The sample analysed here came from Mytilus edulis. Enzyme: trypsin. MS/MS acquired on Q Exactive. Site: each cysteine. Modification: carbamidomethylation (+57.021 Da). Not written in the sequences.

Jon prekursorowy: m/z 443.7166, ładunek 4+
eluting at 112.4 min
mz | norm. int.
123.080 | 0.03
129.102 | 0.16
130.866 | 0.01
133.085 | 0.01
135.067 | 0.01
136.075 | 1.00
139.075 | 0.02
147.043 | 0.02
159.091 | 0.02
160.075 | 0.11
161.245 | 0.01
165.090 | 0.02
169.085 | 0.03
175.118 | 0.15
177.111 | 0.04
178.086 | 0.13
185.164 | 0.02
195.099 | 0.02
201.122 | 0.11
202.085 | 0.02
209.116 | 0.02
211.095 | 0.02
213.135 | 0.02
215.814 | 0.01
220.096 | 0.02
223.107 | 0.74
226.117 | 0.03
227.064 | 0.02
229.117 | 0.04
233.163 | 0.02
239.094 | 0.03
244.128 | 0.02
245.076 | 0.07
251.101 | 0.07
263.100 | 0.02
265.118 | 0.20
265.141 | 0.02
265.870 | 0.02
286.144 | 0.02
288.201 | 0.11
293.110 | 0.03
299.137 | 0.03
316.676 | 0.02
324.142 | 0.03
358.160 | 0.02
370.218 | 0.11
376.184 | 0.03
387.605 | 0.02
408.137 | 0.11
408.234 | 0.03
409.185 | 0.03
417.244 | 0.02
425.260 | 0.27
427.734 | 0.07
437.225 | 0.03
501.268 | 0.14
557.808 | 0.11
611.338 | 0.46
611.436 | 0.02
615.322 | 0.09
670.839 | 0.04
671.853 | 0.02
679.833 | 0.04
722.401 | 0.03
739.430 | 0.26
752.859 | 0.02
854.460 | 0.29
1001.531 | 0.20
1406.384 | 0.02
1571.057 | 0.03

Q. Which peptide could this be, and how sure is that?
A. SYYEDLFDKWHIR, probability 99%

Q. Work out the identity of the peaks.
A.
175.118	y1 +R
288.201	y2 +I
425.260	y3 +H
213.135	y3^2
611.338	y4 +W
739.430	y5 +K
370.218	y5^2
854.460	y6 +D
427.734	y6^2
1001.531	y7 +F
501.268	y7^2
557.808	y8^2 +L
615.322	y9^2 +D
251.101	b2 +SY
408.234	y3-NH3
722.401	y5-NH3
670.839	y10-H2O^2
752.859	y11-NH3^2
223.107	a2
201.122	internal-DL-CO
227.064	internal-ED-H2O
229.117	internal-DL
244.128	internal-DK
245.076	internal-ED
263.100	internal-FD
265.118	internal-YE-CO
293.110	internal-YE
324.142	internal-WH
358.160	internal-EDL
376.184	internal-DLF
408.137	internal-YED
437.225	internal-WHI
136.075	immonium Y
159.091	immonium W

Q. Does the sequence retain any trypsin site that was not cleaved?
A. 1, located after K9.

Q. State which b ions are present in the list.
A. b2.

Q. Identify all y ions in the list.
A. y1, y2, y3, y4, y5, y6, y7, y8 and y9.

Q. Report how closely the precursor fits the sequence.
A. The expected m/z is 443.7164, making the error +0.4 ppm.